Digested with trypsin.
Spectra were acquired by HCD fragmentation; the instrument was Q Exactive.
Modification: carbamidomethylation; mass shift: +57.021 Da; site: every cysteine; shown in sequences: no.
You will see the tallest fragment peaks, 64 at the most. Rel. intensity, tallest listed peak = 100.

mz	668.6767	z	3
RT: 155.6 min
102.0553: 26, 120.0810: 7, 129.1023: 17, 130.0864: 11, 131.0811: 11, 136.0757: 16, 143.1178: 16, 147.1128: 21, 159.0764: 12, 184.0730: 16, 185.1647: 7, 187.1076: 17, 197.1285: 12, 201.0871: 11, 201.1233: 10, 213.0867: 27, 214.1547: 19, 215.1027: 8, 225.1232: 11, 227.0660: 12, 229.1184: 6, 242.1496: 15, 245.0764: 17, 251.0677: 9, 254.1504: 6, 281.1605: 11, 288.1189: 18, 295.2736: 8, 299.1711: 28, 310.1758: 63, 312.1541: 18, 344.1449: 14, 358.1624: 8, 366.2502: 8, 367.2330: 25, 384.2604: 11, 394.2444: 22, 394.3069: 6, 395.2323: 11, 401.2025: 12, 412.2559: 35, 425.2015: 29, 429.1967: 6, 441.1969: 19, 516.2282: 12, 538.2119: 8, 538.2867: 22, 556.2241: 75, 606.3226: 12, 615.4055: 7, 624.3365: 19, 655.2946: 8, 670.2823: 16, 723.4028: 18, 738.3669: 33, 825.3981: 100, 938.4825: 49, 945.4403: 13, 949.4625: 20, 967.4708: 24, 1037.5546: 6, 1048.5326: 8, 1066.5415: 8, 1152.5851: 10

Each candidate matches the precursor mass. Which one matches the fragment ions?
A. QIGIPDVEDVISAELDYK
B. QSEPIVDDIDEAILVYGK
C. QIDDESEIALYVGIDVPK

A, namely QIGIPDVEDVISAELDYK.

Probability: 0.99
Labelled peaks: 102.0553 immonium E, 129.1023 y(1)-H2O, 130.0864 y(1)-NH3, 131.0811 internal SA-CO, 136.0757 immonium Y, 147.1128 y(1), 159.0764 internal SA, 187.1076 internal DV-CO, 201.0871 internal AE, 201.1233 internal IS, 213.0867 internal PD, 214.1547 a(2), 215.1027 internal DV, 225.1232 b(2)-NH3, 227.0660 internal ED-H2O, 229.1184 internal VE, 242.1496 b(2), 245.0764 internal ED, 281.1605 b(3)-H2O, 288.1189 internal SAE, 299.1711 b(3), 310.1758 y(2), 312.1541 internal PDV, 344.1449 internal DVE, 358.1624 internal ELD, 384.2604 a(4), 394.2444 b(4)-H2O, 395.2323 b(4)-NH3, 401.2025 internal ISAE, 412.2559 b(4), 425.2015 y(3), 429.1967 internal AELD, 441.1969 internal PDVE, 538.2867 y(4), 556.2241 internal PDVED, 606.3226 b(6)-H2O, 624.3365 b(6), 655.2946 internal PDVEDV, 723.4028 b(7), 738.3669 y(6), 825.3981 y(7), 938.4825 y(8), 949.4625 b(9)-H2O, 967.4708 b(9), 1037.5546 y(9), 1048.5326 b(10)-H2O, 1066.5415 b(10), 1152.5851 y(10)